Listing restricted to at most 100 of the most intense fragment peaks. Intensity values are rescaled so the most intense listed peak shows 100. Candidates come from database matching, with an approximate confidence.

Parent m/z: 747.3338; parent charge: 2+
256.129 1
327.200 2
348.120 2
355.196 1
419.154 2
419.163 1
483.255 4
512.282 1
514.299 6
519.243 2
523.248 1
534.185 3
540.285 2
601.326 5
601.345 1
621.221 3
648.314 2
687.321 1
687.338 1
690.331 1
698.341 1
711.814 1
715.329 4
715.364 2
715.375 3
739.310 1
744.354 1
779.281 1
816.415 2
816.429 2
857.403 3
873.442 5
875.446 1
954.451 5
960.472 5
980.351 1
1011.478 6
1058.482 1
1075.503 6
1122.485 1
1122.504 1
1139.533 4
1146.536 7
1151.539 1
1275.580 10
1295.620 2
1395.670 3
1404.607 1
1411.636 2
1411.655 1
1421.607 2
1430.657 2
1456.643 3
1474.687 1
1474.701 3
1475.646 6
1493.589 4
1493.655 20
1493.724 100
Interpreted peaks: y4 514.30; y5 601.33; y6 715.38; y7 816.42; y8 873.44; y9 960.47; y10 1075.50; y11 1146.54; y12 1275.58; y13^2 711.81; b3 348.12; b4 419.16; b5 534.19; b6 621.22; b8 779.28; b10 980.35; y6-NH3 698.34; y10-NH3 1058.48; y13-H2O 1404.61; precursor-CH4SO^2 715.33; precursor 1493.66
Likeliest peptide: AM[Oxidation]EADSGTNSPELR
Match confidence: 99%
Modifications: oxidation on M2; Formula: C58H96N18O26S; Monoisotopic mass: 1492.6464 Da; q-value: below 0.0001; Source protein: Glycerol kinase (glpK, A0A3M7TBV5); Species: Chryseobacterium nematophagum; Observed mass: 1492.653 Da; Order taken from the database: P11-R14

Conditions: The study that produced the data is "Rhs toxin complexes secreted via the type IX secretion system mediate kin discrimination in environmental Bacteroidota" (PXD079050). Sample: Chryseobacterium nematophagum. Proteins were cut into peptides with trypsin. These spectra were measured on timsTOF HT.